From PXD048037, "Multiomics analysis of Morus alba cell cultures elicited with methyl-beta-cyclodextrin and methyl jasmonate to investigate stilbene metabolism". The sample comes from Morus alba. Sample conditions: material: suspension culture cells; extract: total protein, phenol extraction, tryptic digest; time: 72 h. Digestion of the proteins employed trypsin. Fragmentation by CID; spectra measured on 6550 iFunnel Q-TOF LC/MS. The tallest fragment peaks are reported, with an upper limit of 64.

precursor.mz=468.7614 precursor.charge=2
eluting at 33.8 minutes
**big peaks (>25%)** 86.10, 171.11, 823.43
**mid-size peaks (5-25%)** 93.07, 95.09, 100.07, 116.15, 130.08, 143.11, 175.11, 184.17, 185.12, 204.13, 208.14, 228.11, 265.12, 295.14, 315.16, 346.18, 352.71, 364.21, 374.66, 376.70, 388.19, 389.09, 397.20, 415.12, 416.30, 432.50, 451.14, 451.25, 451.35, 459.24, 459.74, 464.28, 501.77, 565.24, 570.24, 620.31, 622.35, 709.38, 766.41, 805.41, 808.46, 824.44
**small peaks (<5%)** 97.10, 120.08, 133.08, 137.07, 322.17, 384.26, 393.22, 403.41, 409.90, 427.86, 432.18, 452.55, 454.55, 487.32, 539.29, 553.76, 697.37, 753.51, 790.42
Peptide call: LGGSSAFIGK
Posterior probability: 0.95
Competing matches: LGGSSAFLGK - 0.05
I/L variants: identical fragment masses.
Precursor mass error: +0.7 ppm
Cleavages seen: 8 of 9
Neutral mass: 935.508 Da
Order not shown by the fragments: S5-A6
Peaks accounted for for the first candidate:
L/I immonium	86.10
F immonium	120.08
b2	171.11
y2	204.13
b4	315.16
y4	464.28
b7	620.31
y6	622.35
y7	709.38
y8	766.41
b9	790.42
y9-H2O	805.41
y9	823.43